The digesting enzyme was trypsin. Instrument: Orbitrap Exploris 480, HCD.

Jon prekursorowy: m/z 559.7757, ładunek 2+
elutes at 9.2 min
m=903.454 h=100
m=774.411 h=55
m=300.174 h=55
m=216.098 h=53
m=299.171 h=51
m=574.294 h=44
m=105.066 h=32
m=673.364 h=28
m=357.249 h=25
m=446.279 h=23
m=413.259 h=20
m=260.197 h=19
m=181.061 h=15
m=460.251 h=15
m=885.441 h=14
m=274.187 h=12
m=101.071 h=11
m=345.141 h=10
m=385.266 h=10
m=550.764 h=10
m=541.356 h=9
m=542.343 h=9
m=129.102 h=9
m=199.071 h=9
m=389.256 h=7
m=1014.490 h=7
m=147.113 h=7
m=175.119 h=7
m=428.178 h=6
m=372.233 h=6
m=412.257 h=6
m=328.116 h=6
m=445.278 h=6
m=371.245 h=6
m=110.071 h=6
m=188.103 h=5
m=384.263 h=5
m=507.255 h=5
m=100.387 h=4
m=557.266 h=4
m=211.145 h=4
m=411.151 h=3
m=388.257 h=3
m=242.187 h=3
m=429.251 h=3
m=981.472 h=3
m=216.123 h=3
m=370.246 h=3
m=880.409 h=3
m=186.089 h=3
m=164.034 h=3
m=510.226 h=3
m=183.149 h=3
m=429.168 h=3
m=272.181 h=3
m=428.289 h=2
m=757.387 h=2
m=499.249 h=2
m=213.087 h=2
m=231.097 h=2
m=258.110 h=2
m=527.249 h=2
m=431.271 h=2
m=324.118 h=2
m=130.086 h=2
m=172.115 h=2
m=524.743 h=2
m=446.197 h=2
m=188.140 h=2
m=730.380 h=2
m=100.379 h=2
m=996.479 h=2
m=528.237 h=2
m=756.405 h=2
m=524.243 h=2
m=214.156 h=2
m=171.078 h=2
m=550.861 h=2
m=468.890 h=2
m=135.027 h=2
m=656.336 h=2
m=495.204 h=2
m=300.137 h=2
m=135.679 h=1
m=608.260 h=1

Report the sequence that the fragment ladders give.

The neutral mass is 1117.537 Da for the 2+ precursor at m/z 559.7757.

y series, read from the C-terminus, beginning at water plus a proton (19.018):
y1 175.119: +156.101 = R
y2 274.187: +99.068 = V
y ion 460.251: +186.064 = perhaps W, or A + D, or E + G (order unknown)
y ion 574.294: +114.043 = N
y ion 673.364: +99.070 = V
y ion 774.411: +101.047 = T
y ion 903.454: +129.043 = E
From the last y ion up to MH+: 215.09 = perhaps N + T, or Q + S (order unknown)

b-ion series, N-terminus onward, starting at 1.007 (a proton):
b2 216.098: +215.091 = perhaps N + T, or Q + S (order unknown)
b3 345.141: +129.043 = E

Reading, N- to C-terminus: (215.091 Da)ETVN(186.064 Da)VR (unresolved stretches are given as masses).

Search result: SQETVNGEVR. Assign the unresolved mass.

Gap 215.091 -> SQ (215.091)
Gap 186.064 -> GE (186.064)
Total: 1117.536 Da calculated, 1117.537 Da from the precursor.

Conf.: very high, 99%
What each peak is:
| m/z | ion |
|---|---|
| 175.119 | y1 +R |
| 274.187 | y2 +V |
| 460.251 | y4 +GE |
| 574.294 | y5 +N |
| 673.364 | y6 +V |
| 774.411 | y7 +T |
| 903.454 | y8 +E |
| 216.098 | b2 +SQ |
| 345.141 | b3 +E |
| 557.266 | y5-NH3 |
| 656.336 | y6-NH3 |
| 756.405 | y7-H2O |
| 757.387 | y7-NH3 |
| 885.441 | y8-H2O |
| 1014.490 | y9-NH3 |
| 507.255 | y9-H2O++ |
| 199.071 | b2-NH3 |
| 328.116 | b3-NH3 |
| 428.178 | b4-H2O |
| 527.249 | b5-H2O |
| 188.103 | a2 |
| 550.764 | precursor-H2O++ |
| 213.087 | int ET-H2O |
| 231.097 | int ET |
| 258.110 | int QE |
| 101.071 | Q immonium |